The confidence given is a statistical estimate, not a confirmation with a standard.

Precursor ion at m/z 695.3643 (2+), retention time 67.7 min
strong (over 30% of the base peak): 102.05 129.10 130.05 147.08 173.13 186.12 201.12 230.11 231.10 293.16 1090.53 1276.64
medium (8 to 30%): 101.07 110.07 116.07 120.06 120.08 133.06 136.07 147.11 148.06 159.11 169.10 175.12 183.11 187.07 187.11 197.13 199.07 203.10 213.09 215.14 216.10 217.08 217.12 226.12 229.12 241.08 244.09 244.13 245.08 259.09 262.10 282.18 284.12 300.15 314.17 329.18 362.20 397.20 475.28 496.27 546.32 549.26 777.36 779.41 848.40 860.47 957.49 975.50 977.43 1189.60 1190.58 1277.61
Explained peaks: y1-H2O (129.10); y1 (147.11); a2 (173.13); b2-H2O (183.11); b2 (201.12); y2-NH3 (244.13); b3-H2O (282.18); int LTN (329.18); y3 (362.20); b4-H2O (397.20); y4 (475.28); y5 (546.32); y8 (860.47); y9-H2O (957.49); y9 (975.50); y10 (1090.53); y11 (1189.60); y12 (1276.64)
Match: ISVDDSNIALTNK
Assignment confidence: very strong
Modified residues: none; Calculated monoisotopic mass: 1388.7147 Da; Error: -0.5 ppm; Matched intensity: 39%; Organism: Blautia producta; Order not fixed by the main ion series: S6-I8, T11-N12

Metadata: The biological source of the sample is Blautia producta ATCC 27340 = DSM 2950. Recorded for this sample: strain: DSM 2950; genome: CP039126; material: cells; time: exponential phase; medium: YCFA; extract: low-molecular-weight fraction, basic depletion (ACN/TEAB). The proteins were cleaved with trypsin. Fragmentation type: HCD.